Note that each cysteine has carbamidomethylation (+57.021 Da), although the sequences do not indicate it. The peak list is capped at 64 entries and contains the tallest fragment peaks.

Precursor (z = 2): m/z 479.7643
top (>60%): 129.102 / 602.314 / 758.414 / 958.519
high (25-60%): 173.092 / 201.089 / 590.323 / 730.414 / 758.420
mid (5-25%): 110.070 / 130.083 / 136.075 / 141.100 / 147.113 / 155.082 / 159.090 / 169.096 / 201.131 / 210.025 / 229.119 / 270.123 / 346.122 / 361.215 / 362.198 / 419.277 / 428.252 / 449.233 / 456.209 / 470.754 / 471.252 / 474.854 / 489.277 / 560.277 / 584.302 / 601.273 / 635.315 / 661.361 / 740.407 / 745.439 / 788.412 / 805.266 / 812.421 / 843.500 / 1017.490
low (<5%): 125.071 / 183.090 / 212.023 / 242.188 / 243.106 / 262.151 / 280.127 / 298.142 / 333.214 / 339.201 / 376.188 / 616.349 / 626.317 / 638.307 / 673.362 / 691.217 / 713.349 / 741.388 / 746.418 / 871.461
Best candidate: DLKPGDSVK (confidence 99%)
Molecular formula: C41H71N11O15; Calculated monoisotopic mass: 957.5131 Da; Precursor error: +1.0 ppm; Precursor neutral mass: 957.514 Da; Order not shown by the fragments: P4-D6
Fragment annotation: 147.11 is y1, 333.21 is y3, 602.31 is y6, 730.41 is y7, 843.50 is y8, 229.12 is b2, 626.32 is b6, 713.35 is b7, 812.42 is b8, 129.10 is y1-H2O, 584.30 is y6-H2O, 339.20 is b3-H2O, 470.75 is p-H2O²⁺, 471.25 is p-NH3²⁺, 958.52 is p, 456.21 is internal PGDSV

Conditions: Species: Bacillus thuringiensis. Protein (10 µg) reduced with DTT, alkylated with iodoacetamide, trypsin digested; nanoLC on C18 (7–40% acetonitrile, 20 min) with data-dependent acquisition on a TripleTOF 6600plus. The digestion used trypsin. Instrument: TripleTOF 6600.